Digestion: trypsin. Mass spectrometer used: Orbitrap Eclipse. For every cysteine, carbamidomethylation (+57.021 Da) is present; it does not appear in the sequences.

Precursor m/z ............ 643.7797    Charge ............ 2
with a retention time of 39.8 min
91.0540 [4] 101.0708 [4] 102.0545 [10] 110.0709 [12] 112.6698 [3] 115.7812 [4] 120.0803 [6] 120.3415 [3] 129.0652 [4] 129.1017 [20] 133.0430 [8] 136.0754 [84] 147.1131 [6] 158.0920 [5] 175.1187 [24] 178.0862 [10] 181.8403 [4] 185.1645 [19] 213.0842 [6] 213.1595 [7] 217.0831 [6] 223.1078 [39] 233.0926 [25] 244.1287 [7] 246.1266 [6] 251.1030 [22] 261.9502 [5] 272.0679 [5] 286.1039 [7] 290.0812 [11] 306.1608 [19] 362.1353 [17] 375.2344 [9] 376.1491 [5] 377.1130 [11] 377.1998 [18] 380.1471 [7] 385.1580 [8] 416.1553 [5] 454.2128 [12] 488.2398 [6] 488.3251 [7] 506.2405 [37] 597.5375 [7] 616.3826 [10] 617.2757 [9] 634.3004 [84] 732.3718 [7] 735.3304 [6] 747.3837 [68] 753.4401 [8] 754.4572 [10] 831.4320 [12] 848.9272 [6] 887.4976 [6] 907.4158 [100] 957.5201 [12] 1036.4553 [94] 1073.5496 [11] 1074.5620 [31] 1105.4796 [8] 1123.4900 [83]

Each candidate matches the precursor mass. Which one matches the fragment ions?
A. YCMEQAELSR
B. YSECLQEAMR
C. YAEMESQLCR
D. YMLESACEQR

Which one? B, YSECLQEAMR.

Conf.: 99%
Interpreted peaks:
907.42	y7
1036.46	y8
634.30	y5
136.08	imm. Y
1123.49	y9
747.38	y6
223.11	a2
506.24	y4
233.09	b2-H2O
175.12	y1
251.10	b2
306.16	y2
377.20	y3
362.14	b3-H2O
454.21	y7++
377.11	int(SEC)
290.08	int(EC)
102.05	imm. E
617.28	y5-NH3
133.04	imm. C(cam)
1105.48	y9-H2O
380.15	b3
217.08	int(SE)
158.09	y1-NH3
101.07	imm. Q